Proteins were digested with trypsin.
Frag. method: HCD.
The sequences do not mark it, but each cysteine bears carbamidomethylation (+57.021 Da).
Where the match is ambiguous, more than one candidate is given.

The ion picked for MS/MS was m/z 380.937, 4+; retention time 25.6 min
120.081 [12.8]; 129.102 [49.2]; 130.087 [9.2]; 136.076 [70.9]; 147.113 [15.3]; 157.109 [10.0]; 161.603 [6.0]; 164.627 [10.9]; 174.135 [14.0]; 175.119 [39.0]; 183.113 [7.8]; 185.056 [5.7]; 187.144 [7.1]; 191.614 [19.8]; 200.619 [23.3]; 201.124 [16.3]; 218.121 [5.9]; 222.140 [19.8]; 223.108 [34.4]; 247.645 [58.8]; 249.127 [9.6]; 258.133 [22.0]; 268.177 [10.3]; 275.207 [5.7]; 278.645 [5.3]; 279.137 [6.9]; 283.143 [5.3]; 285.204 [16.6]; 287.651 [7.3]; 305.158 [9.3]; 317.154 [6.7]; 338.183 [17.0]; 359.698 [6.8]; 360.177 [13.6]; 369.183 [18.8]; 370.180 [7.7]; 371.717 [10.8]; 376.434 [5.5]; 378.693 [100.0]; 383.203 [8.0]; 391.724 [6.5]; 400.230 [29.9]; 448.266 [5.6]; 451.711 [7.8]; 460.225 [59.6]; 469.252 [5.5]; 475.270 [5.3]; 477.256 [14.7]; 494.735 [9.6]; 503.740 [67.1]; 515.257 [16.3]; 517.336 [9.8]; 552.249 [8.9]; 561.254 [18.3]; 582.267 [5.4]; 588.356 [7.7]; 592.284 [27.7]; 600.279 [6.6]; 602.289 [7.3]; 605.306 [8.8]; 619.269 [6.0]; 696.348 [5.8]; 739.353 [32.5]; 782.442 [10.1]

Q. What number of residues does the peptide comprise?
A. Peptide length = 11 residues.

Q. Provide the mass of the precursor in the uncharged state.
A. Take the m/z, subtract 1.00728, multiply what remains by 4, and you get 1519.719 Da.

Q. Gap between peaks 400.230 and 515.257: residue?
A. The difference is 115.027, which corresponds to aspartate (D), residue mass 115.027.

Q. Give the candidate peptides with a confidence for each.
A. RKDDSYFDRYR (prob. 99%)

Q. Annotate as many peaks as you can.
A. imm(F) 120.08, imm(Y) 136.08, y1-H2O 157.11, y1 175.12, b3-H2O^2+ 191.61, b3^2+ 200.62, y3^2+ 247.65, b4-H2O^2+ 249.13, b4^2+ 258.13, b2-NH3 268.18, b2 285.20, y4^2+ 305.16, y2 338.18, y5-NH3^2+ 370.18, precursor-H2O^4+ 376.43, y5^2+ 378.69, b3-NH3 383.20, b3 400.23, y6-NH3^2+ 451.71, y6^2+ 460.23, y3-NH3 477.26, y7-H2O^2+ 494.74, y7^2+ 503.74, b4 515.26, y8-H2O^2+ 552.25, y8^2+ 561.25, YFDR internal 582.27, b9^2+ 592.28, b5 602.29, y5-NH3 739.35

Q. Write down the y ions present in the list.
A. y1, y2, y3, y4, y5, y6, y7 and y8.